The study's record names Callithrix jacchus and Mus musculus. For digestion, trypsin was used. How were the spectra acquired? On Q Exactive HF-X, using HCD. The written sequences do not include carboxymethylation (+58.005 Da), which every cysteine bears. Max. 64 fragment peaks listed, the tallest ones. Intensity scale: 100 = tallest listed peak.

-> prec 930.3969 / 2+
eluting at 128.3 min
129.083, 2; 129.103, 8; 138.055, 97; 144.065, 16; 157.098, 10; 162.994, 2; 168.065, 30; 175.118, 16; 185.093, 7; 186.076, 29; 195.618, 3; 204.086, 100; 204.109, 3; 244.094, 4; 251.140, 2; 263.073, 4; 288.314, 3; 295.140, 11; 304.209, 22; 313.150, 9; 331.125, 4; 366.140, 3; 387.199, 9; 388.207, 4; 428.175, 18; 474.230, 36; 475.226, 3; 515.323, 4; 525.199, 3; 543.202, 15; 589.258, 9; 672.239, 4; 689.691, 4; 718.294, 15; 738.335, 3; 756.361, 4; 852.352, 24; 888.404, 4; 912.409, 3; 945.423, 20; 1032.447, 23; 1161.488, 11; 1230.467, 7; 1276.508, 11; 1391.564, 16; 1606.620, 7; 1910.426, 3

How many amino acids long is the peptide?
Its length is 18 residues.

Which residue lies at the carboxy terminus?
R, that is, arginine.

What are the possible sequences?
#1 GVPSQDDESGGIEDSPDR, probability 0.99

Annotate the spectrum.
y1 (175.118), y3 (387.199), y4 (474.230), y5 (589.258), y6 (718.294), y8 (888.404), y9 (945.423), y10 (1032.447), y11 (1161.488), y12 (1276.508), y13 (1391.564), y15 (1606.620), y16^2+ (852.352), b2 (157.098), a2 (129.103), internal PSQ-H2O (295.140), internal PSQ (313.150), internal SQD (331.125), internal PSQD (428.175), internal PSQDD (543.202)

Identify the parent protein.
Erythrocyte membrane protein band 4.1 like 1 (EPB41L1, F7GAZ8, Callithrix jacchus), residues 1378 to 1395.

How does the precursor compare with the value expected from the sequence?
Compared with the calculated m/z (930.3981), the error amounts to -1.3 ppm.